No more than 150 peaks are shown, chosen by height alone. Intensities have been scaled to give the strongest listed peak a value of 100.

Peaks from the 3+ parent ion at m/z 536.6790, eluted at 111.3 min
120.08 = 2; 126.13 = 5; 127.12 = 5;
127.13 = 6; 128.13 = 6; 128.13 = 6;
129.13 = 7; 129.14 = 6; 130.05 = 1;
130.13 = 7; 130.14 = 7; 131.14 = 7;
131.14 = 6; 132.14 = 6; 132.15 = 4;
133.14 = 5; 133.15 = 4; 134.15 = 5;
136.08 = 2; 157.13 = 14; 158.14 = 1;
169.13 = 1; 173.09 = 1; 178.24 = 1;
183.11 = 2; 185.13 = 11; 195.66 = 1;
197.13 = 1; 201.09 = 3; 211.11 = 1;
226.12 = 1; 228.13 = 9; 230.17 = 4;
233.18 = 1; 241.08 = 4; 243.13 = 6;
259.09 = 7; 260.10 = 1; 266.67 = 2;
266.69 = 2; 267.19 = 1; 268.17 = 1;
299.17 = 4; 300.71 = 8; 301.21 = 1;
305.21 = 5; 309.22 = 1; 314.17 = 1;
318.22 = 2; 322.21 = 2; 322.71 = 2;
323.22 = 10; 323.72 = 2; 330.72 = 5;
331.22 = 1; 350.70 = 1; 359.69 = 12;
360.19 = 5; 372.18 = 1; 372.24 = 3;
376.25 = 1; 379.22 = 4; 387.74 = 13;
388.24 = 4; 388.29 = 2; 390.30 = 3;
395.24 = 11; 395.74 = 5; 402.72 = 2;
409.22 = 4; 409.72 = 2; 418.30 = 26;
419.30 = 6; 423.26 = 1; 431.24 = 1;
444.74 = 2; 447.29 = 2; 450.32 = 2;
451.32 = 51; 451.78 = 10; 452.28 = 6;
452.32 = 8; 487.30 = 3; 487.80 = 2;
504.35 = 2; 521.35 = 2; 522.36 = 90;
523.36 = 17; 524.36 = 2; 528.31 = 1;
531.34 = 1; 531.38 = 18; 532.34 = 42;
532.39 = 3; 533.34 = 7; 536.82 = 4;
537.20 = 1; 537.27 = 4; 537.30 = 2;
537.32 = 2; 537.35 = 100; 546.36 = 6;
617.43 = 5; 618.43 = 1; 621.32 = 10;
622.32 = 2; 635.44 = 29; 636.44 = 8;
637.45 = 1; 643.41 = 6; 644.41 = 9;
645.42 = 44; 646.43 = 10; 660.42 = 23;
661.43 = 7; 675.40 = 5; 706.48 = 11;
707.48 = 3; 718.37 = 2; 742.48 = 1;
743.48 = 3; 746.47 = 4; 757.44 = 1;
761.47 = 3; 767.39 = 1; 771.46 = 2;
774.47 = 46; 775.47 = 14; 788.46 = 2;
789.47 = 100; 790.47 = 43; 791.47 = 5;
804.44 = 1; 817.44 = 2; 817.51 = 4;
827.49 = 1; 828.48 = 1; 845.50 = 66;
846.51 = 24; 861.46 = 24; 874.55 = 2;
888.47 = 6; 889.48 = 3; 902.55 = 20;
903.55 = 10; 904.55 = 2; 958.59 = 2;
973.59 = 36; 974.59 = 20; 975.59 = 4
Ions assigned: y1 +K(tmtpro) = 451.32 | y2 +A = 522.36 | y3 +I = 635.44 | y3(2+) = 318.22 | y4 +A = 706.48 | b1 +(tmtpro)-L = 418.30 | b2 +I = 531.38 | b3 +E = 660.42 | b4 +E = 789.47 | b5 +L = 902.55 | b6 +A = 973.59 | y2-18 = 504.35 | y3-18 = 617.43 | b4-18 = 771.46 | a1 = 390.30 | a4 = 761.47 | a5 = 874.55 | internal LA-28 = 157.13 | internal LA = 185.13 | internal EE-18 = 241.08 | internal IE = 243.13 | internal EE = 259.09 | internal ELA = 314.17 | internal IEE = 372.18 | cleaved tag = 305.21 | reporter ion = 126.13 | reporter ion = 127.12 | reporter ion = 127.13 | reporter ion = 128.13 | reporter ion = 128.13 | reporter ion = 129.13 | reporter ion = 129.14 | reporter ion = 130.13 | reporter ion = 130.14 | reporter ion = 131.14 | reporter ion = 131.14 | reporter ion = 132.14 | reporter ion = 132.15 | reporter ion = 133.14 | reporter ion = 133.15 | reporter ion = 134.15 | internal LA-28 13C = 158.14 | internal EE 13C = 260.10 | b1 13C = 419.30 | y1 13C = 452.32 | y2 13C = 523.36 | y2 13C2 = 524.36 | b2 13C = 532.39 | y3-18 13C = 618.43 | y3 13C = 636.44 | y3 13C2 = 637.45 | b3 13C = 661.43 | y4 13C = 707.48 | b4 13C = 790.47 | b4 13C2 = 791.47 | b5 13C = 903.55 | b5 13C2 = 904.55 | b6 13C = 974.59 | b6 13C2 = 975.59
Best match: (tmtpro)-LIEELAIAK(tmtpro) 99%
Modified residues: a TMTpro tag on the N-terminus and a TMTpro tag on K9 | Monoisotopic mass: 1607.0155 Da | Source protein: RUN and FYVE domain-containing protein 2 (RUFY2, Q8WXA3) | Location: 237-245 | Observed mass: 1607.015 Da

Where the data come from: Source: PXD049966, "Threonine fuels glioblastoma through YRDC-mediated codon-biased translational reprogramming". Taxonomy: Homo sapiens. The sample: strain: GSC456; material: glioblastoma stem cells; health: glioblastoma; fraction: 04. Proteolysis: trypsin. Spectra were recorded on Orbitrap Fusion Lumos using HCD fragmentation.